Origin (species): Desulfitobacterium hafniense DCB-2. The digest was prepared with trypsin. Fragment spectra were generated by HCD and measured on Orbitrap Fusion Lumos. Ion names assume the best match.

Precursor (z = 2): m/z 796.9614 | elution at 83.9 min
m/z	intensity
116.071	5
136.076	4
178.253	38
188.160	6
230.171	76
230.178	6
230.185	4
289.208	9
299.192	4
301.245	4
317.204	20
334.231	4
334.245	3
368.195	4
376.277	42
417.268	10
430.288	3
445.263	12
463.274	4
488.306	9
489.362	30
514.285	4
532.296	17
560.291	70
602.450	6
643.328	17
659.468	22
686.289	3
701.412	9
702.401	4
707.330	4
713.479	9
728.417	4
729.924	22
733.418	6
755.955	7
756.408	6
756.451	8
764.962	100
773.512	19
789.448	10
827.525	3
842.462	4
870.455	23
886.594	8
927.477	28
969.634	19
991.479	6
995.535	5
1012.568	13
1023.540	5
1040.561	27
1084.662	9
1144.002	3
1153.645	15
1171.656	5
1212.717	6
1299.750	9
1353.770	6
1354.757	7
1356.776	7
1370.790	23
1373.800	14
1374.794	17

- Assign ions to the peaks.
  m/z 376.277: y1 +K(tmt)
m/z 489.362: y2 +L
m/z 602.450: y3 +I
m/z 659.468: y4 +G
m/z 773.512: y5 +N
m/z 886.594: y6 +L
m/z 317.204: b1 +(tmt)-S
m/z 445.263: b2 +Q
m/z 560.291: b3 +D
m/z 707.330: b4 +M(ox)
m/z 991.479: b7 +LNG
m/z 969.634: y7-CH4SO
m/z 1084.662: y8-CH4SO
m/z 1212.717: y9-CH4SO
m/z 643.328: b4-CH4SO
m/z 756.408: b5-CH4SO
m/z 870.455: b6-CH4SO
m/z 927.477: b7-CH4SO
m/z 1040.561: b8-CH4SO
m/z 1153.645: b9-CH4SO
m/z 289.208: a1
m/z 417.268: a2
m/z 532.296: a3
m/z 764.962: precursor-CH4SO(2+)
m/z 230.171: intact tag

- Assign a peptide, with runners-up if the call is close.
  {"(tmt)-SQDM(ox)LNGILK(tmt)": 0.99}

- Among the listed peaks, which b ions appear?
  b1, b2, b3, b4 and b7.